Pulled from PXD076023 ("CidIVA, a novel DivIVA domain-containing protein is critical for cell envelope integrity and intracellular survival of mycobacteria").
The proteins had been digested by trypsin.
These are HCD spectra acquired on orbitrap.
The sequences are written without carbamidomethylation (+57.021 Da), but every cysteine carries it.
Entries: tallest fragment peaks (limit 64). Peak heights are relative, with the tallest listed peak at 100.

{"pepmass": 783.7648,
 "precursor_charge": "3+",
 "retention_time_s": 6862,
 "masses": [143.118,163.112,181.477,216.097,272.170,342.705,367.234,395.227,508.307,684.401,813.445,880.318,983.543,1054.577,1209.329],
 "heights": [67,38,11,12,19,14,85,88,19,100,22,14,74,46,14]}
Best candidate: QLGILSQVNDNLAGLEPTLTPR
Certainty: low, 60%
Not ruled out: something else, low, 40%
Assignments:
684.401	y6
395.227	b4-NH3
983.543	y9
1054.577	y10
813.445	y7
272.170	y2
508.307	b5-NH3
342.705	y6++
216.097	SQ internal